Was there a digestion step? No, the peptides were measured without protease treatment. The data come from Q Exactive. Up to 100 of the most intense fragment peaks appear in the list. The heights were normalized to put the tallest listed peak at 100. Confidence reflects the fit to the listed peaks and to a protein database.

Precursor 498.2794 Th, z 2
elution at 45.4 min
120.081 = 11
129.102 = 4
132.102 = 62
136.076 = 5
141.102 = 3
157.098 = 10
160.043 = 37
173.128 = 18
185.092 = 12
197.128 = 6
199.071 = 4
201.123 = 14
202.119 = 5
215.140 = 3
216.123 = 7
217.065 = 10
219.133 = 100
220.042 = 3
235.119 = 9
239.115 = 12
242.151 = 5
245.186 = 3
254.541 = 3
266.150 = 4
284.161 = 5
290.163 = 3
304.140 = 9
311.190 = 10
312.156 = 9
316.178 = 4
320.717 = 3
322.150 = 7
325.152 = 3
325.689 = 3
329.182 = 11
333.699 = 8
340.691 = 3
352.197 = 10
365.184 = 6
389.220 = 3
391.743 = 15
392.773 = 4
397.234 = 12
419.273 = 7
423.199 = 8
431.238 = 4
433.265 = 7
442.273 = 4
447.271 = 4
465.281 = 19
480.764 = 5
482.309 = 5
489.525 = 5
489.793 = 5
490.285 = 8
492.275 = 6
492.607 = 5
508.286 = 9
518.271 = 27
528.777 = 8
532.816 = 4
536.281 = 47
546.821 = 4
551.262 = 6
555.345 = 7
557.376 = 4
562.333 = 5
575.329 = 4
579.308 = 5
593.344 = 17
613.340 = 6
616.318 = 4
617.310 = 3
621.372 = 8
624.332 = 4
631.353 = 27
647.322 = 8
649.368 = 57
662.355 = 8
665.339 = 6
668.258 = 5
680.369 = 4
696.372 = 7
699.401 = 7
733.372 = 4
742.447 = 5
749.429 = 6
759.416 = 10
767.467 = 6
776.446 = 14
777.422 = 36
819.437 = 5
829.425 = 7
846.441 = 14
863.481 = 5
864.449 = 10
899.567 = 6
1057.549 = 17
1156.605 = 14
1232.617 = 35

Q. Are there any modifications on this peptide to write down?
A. No modifications to list.

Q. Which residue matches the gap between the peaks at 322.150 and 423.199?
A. With a residue mass of 101.048, threonine (T) matches the gap of 101.049.

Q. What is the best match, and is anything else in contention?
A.
#1 SPHTLLQSL | near certain

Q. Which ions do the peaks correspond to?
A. 132.102 = y1; 157.098 = a2; 185.092 = b2; 197.128 = internal TL-H2O; 201.123 = y2-H2O; 215.140 = internal TL; 219.133 = y2; 235.119 = internal PH; 239.115 = internal HT; 242.151 = internal LQ; 304.140 = b3-H2O; 316.178 = b6-H2O^2; 322.150 = b3; 329.182 = y3-H2O; 352.197 = internal HTL; 389.220 = b7^2; 397.234 = y7-H2O^2; 423.199 = b4; 442.273 = y4-H2O; 465.281 = internal HTLL; 508.286 = a5; 518.271 = b5-H2O; 536.281 = b5; 555.345 = y5-H2O; 562.333 = internal PHTLL; 621.372 = a6; 631.353 = b6-H2O; 649.368 = b6; 749.429 = a7; 759.416 = b7-H2O; 777.422 = b7; 846.441 = b8-H2O; 864.449 = b8

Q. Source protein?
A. RNA pseudouridylate synthase domain-containing protein 1 (RPUSD1, Q9UJJ7), residues 239 to 247.

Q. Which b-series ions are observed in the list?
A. b2, b3, b4, b5, b6, b7 and b8.